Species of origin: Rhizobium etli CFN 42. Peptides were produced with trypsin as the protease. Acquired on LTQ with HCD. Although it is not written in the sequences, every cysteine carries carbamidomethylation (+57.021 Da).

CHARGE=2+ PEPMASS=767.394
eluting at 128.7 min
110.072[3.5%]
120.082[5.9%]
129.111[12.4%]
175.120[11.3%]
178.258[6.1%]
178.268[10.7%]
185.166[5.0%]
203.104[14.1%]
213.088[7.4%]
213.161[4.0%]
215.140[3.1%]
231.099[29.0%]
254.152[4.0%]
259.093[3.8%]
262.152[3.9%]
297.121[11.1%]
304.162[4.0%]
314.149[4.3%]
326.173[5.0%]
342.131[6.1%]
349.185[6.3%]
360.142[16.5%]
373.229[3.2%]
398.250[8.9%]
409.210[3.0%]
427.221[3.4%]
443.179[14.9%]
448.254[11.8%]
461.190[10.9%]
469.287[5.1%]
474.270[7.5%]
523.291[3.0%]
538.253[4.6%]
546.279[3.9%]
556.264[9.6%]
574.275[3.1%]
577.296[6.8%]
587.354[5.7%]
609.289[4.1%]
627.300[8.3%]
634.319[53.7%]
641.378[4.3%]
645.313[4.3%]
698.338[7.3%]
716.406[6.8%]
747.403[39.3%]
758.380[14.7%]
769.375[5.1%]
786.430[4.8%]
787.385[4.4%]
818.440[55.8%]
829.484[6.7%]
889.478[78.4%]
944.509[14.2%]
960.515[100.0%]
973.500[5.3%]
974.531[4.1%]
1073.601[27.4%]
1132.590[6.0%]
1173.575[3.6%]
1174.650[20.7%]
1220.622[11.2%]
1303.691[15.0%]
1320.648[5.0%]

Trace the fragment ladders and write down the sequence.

Precursor neutral mass is 1532.773 Da (m/z 767.394, charge state 2+).

From a start of water plus a proton (19.018), the y ions read from the C-terminal end:
y1 175.120: +156.102 = R
y2 262.152: +87.032 = S
y3 349.185: +87.033 = S
y4 448.254: +99.069 = V
y5 577.296: +129.042 = E
y6 634.319: +57.023 = G
y7 747.403: +113.084 = L/I
y8 818.440: +71.037 = A
y9 889.478: +71.038 = A
y10 960.515: +71.037 = A
y11 1073.601: +113.086 = L/I
y12 1174.650: +101.049 = T
y13 1303.691: +129.041 = E
MH+ - last y ion: 230.09 = a gap consistent with E + T, or M + V

b ladder from the N-terminus, baseline proton = 1.007:
b2 231.099: +230.092 = a gap consistent with E + T, or M + V
b3 360.142: +129.043 = E
b4 461.190: +101.048 = T
b5 574.275: +113.085 = L/I
b6 645.313: +71.038 = A
b8 787.385: +142.072 = maybe A + A

So far the sequence reads [230.092]ETLAAALGEVSSR, with masses in place of the unread parts. Any L could be I.

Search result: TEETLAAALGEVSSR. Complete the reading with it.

230.092 Da is TE, whose residues add up to 230.090.
Peptide mass: 1532.768 Da (calculated).

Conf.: near certain, 99%
Labelled peaks: y1 175.120 | a2 203.104 | b2-H2O 213.088 | internal-TL 215.140 | b2 231.099 | internal-EE 259.093 | y2 262.152 | b3-H2O 342.131 | y3 349.185 | b3 360.142 | b4-H2O 443.179 | y4 448.254 | b4 461.190 | a5 546.279 | b5-H2O 556.264 | b5 574.275 | y5 577.296 | b6-H2O 627.300 | y6 634.319 | b6 645.313 | b7-H2O 698.338 | y7 747.403 | b8-H2O 769.375 | b8 787.385 | y8 818.440 | y9 889.478 | y10 960.515 | y11 1073.601 | y12 1174.650 | y13 1303.691